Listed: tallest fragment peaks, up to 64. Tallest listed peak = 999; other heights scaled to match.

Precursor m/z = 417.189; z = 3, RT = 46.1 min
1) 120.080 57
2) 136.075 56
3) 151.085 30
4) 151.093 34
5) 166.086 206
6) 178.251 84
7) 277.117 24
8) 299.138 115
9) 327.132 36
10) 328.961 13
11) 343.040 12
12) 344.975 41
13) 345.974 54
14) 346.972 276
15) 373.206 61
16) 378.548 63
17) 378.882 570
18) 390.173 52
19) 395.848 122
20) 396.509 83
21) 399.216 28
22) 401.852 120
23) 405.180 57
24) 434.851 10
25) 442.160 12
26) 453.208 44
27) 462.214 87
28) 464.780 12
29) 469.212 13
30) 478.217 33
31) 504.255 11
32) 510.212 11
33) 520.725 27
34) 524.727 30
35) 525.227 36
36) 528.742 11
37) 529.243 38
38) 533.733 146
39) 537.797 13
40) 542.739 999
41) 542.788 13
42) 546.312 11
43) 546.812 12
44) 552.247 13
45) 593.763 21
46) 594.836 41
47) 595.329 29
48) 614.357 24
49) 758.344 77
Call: YYDKHFTEF
Chance of being right: 99%
Intensity explained: 47%
Backbone bonds with an ion: 4 of 8
Observed mass: 1248.545 Da
Order not shown by the fragments: K4-T7
Fragment ions: immonium F = 120.080; immonium Y = 136.075; y1 = 166.086; y2-H2O = 277.117; a2 = 299.138; b2 = 327.132; b3 = 442.160; y7-H2O++ = 453.208; y7++ = 462.214; b7-H2O++ = 469.212; b7++ = 478.217; y4-H2O = 525.227; b8-H2O++ = 533.733; b8++ = 542.739; b4-H2O = 552.247

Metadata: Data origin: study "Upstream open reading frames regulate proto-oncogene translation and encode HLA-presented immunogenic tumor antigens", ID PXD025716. The analysed material came from Homo sapiens. Sample conditions: material: CD34-enriched hematopoietic progenitor cells from mobilized blood; clinical group: benign (no hematological malignancy); extract: HLA class I peptides (W6/32 immunoaffinity); method: nano-LC-MS/MS, Orbitrap Fusion Lumos, CID, positive. These peptides were analyzed without prior protease digestion. Ion dissociation was performed by CID.